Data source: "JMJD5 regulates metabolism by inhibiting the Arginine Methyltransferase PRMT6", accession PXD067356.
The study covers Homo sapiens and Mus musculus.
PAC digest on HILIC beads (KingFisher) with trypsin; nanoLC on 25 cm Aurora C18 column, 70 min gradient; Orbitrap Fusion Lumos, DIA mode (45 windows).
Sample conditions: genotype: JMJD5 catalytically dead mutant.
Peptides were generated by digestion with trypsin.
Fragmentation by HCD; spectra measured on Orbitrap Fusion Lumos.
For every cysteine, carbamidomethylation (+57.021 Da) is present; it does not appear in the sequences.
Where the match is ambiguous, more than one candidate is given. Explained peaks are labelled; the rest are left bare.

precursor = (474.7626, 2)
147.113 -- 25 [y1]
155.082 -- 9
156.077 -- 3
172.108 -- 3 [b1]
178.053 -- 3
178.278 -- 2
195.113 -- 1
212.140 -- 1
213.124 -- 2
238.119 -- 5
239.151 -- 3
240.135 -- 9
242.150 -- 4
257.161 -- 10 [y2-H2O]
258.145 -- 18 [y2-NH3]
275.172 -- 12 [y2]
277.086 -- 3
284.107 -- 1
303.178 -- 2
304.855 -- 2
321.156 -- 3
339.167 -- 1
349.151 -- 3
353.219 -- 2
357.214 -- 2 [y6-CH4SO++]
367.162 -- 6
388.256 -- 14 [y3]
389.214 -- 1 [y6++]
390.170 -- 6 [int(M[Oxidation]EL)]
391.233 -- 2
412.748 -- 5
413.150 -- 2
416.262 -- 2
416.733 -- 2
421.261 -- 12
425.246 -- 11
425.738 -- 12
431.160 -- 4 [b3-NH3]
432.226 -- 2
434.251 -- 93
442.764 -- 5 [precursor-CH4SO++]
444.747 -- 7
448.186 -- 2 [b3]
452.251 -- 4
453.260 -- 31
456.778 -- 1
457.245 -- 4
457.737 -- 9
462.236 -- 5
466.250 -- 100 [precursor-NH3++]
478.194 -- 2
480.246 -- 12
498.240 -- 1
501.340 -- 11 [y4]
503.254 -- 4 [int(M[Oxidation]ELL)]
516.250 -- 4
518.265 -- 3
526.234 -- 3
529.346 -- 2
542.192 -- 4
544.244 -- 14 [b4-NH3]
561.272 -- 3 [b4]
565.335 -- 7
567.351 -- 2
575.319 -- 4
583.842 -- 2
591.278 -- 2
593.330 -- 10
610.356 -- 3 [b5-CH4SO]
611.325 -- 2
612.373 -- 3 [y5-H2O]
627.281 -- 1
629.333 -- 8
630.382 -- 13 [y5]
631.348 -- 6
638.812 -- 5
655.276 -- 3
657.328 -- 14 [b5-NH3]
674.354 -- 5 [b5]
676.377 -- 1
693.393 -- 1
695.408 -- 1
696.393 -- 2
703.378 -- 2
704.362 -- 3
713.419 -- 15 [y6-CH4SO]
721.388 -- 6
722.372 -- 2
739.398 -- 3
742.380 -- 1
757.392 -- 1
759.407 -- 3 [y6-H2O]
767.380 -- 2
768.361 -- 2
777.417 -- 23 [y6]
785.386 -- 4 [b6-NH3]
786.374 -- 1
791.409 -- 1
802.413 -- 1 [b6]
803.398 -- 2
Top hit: [Carbamyl]-KM[Oxidation]ELLQK, probability 90%
Modifications: carbamylation on the N-terminus and oxidation on M2
Theoretical neutral mass: 947.5110 Da
Error: -0.4 ppm
Measured neutral mass: 947.511 Da
Order not fixed by the main ion series: none